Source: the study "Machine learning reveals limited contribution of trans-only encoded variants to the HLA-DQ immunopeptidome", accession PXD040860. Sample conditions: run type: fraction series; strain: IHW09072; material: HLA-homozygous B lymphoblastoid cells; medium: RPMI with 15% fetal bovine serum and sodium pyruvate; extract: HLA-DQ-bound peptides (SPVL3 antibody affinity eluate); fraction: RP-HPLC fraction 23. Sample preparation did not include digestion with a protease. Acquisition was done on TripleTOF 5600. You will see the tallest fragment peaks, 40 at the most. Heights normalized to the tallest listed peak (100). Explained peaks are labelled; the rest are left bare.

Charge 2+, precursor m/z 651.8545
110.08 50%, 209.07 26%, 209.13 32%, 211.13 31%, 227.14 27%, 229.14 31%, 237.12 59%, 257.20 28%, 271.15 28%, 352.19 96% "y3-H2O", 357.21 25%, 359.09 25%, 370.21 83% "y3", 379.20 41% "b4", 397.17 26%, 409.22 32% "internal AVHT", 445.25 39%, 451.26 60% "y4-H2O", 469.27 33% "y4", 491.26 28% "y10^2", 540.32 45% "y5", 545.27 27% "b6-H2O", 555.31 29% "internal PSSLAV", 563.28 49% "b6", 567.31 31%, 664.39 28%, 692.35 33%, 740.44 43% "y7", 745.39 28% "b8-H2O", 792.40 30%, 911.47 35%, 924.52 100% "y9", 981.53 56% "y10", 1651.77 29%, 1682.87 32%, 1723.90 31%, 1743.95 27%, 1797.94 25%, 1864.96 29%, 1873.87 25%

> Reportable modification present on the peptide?
Yes; cyclisation to pyroglutamate on the N-terminus.

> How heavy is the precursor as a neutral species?
The expression (m/z − 1.00728) × 2 evaluates to 1301.694 Da.

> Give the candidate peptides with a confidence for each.
[Gln->pyro-Glu]-QPLGPSSLAVHTI - 0.99

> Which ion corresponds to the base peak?
Peak m/z 924.52 -> y9: the last 9 residues (PSSLAVHTI), charge 1+.

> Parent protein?
Neurogenic locus notch homolog protein 1 (NOTCH1, P46531), residues 2444 to 2456.

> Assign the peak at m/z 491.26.
The ion observed at m/z 491.26 is y10^2. It represents the last 10 residues (GPSSLAVHTI), charge 2+.